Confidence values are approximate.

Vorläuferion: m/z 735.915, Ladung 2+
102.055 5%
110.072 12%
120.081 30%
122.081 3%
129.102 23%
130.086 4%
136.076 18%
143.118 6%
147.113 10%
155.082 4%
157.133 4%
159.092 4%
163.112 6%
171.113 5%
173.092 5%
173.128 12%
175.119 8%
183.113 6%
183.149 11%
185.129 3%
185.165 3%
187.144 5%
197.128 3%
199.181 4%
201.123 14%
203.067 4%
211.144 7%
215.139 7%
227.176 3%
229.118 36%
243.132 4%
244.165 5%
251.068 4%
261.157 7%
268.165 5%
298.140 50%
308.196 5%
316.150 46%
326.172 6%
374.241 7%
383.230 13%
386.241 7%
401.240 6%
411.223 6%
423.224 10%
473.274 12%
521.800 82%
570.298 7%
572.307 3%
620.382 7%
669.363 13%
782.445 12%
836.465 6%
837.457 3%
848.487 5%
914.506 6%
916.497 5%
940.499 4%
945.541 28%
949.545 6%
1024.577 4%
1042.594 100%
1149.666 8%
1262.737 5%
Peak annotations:
147.113	y1 +K
261.157	y3 +GG
374.241	y4 +L
620.382	y6 +FV
848.487	y8 +ID
945.541	y9 +P
473.274	y9^2
1042.594	y10 +P
521.800	y10^2
229.118	b2 +ID
316.150	b3 +S
129.102	y1-H2O
130.086	y1-NH3
1024.577	y10-H2O
298.140	b3-H2O
411.223	b4-H2O
201.123	a2
143.118	int. LG-CO
171.113	int. LG
183.149	int. LP-CO
203.067	int. DS
211.144	int. LP
308.196	int. LPP
326.172	int. PID
423.224	int. PPID
572.307	int. PIDFV
669.363	int. PPIDFV
120.081	imm F
Sequence: IDSLPPIDFVLGGK
Conf.: near certain, 99%
Theoretical neutral mass: 1469.8130 Da
Intensity explained: 71%
Cleavages seen: 9 of 13
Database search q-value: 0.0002
Precursor neutral mass: 1469.815 Da
Residues whose order the peaks leave open: I1-D2, I7-D8, F9-V10

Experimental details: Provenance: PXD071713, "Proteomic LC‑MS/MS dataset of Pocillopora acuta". Taxonomy: Pocillopora acuta. Pools of 10 larvae extracted with TFA and neutralised with Tris, reduced (TCEP), alkylated (chloroacetamide), trypsin-digested and C18-desalted. NanoLC on CSH C18 with a 45 min gradient, Q Exactive HF, positive ESI, Top20 DDA. Recorded for this sample: material: whole larvae (pool of 10); time: stage 4 settler. Enzyme used for proteolysis: trypsin. Fragmentation by HCD; spectra measured on Q Exactive HF.